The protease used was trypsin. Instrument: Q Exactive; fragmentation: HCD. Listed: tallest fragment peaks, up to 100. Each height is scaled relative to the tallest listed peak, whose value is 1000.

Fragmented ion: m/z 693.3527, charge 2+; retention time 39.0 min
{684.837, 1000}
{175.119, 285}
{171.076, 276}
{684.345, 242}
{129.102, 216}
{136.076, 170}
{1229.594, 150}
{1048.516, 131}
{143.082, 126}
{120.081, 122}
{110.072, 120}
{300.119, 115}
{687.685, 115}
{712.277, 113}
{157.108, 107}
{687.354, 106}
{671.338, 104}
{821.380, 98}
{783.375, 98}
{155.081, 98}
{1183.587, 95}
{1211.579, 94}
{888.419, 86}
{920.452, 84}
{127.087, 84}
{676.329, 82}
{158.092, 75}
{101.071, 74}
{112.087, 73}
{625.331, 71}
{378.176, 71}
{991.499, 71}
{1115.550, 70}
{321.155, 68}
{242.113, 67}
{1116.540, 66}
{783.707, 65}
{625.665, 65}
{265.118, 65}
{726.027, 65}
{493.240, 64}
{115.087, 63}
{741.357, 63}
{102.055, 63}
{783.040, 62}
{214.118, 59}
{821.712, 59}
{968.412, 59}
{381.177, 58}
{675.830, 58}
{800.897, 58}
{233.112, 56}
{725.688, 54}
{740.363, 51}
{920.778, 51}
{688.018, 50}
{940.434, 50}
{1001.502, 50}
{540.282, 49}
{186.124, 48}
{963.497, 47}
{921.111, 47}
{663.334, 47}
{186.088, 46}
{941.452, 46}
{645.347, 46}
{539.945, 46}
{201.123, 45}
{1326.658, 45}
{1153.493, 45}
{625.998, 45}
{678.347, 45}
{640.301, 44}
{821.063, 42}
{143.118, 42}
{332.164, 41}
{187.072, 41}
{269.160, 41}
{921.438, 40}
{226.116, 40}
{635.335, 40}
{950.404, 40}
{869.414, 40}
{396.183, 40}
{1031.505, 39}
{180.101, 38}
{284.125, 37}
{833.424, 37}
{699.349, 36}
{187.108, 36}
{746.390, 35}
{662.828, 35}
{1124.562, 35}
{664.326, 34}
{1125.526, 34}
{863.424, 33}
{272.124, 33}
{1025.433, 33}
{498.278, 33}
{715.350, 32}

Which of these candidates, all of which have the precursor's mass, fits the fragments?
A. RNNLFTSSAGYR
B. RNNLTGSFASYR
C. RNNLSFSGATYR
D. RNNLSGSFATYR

A, that is, RNNLFTSSAGYR.

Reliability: 0.99
Peak annotations:
y1+ 175.119
y6+ 640.301
y7+ 741.357
y8+ 888.419
y9+ 1001.502
y10+ 1115.550
y11+ 1229.594
b4+ 498.278
b5+ 645.347
b6+ 746.390
b7+ 833.424
b8+ 920.452
b9+ 991.499
b10+ 1048.516
b11+ 1211.579
y1-H2O+ 157.108
y1-NH3+ 158.092
y2-NH3+ 321.155
y3-NH3+ 378.176
b10-NH3+ 1031.505
a9+ 963.497
a11+ 1183.587
precursor-H2O++ 684.345
precursor-NH3++ 684.837
Imm-R-NH3 112.087
Imm-F 120.081
Imm-Y 136.076